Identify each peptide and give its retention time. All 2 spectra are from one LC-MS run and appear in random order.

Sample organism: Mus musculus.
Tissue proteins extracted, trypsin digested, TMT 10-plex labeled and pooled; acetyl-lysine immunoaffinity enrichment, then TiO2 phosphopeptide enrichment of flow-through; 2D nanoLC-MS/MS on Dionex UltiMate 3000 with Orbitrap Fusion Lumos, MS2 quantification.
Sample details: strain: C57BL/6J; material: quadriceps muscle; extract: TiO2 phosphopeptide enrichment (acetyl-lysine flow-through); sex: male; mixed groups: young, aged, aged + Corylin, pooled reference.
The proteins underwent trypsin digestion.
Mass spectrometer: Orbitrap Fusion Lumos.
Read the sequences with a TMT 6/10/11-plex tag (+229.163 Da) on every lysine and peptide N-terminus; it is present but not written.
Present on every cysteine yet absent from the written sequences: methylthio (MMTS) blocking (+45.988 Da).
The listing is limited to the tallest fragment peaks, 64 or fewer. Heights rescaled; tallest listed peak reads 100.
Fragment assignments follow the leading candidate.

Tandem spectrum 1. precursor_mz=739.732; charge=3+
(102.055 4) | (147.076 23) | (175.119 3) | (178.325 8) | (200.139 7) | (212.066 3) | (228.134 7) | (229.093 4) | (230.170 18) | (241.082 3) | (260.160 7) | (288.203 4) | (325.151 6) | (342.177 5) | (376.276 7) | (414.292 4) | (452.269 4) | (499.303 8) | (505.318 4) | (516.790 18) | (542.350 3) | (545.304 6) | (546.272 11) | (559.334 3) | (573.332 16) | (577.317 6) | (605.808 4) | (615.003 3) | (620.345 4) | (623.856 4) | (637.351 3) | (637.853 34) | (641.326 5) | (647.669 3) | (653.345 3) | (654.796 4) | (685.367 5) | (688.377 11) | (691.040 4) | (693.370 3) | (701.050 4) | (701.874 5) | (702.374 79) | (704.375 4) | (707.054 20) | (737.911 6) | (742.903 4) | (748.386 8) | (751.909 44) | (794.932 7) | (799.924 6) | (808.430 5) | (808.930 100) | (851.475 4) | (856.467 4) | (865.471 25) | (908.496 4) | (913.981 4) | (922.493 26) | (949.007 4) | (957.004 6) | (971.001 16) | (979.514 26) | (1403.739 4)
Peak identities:
ion	m/z
y1	147.076
y2	260.160
b3	546.272
b4^2	452.269
b5^2	516.790
b6^2	573.332
b7^2	637.853
b8	1403.739
b8^2	702.374
b9^2	751.909
b10^2	808.930
b11^2	865.471
b12^2	922.493
b13^2	979.514
b8-H2O^2	693.370
b9-H2O^2	742.903
b10-H2O^2	799.924
b11-H2O^2	856.467
b12-NH3^2	913.981
b13-NH3^2	971.001
internal NL-CO	200.139
internal NL	228.134
internal NN	229.093
internal NLN	342.177
immonium E	102.055
whole tag	230.170
Possible peptides:
#1 SNDKELEEVNLNNIQ, probability 99%
Elution time: 54.8 minutes

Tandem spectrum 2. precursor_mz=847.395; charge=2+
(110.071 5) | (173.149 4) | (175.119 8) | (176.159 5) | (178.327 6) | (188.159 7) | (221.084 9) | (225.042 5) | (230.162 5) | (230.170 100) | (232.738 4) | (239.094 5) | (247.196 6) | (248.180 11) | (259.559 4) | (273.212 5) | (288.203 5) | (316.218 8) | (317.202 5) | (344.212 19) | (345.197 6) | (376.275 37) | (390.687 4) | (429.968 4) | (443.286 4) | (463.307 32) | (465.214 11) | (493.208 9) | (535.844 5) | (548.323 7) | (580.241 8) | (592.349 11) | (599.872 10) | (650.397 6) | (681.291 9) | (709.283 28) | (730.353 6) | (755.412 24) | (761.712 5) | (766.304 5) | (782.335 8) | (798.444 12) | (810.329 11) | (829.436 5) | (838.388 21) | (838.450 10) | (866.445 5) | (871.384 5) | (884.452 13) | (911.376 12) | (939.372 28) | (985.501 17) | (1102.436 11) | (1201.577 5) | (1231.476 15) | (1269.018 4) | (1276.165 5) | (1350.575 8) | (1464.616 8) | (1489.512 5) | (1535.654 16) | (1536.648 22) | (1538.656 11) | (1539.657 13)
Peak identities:
ion	m/z
y1	376.275
y2	463.307
y3	592.349
y4	755.412
y5	884.452
y6	985.501
y8	1201.577
y9	1350.575
b1	344.212
b2	493.208
b3	580.241
b4	709.283
b5	810.329
b6	939.372
b7	1102.436
b8	1231.476
y5-H2O	866.445
a1	316.218
a2	465.214
a4	681.291
a5	782.335
a6	911.376
precursor-H2O^2	838.388
whole tag	230.170
Possible peptides:
#1 NCSETQ(deam)YESK, probability 99%
Elution time: 35.5 minutes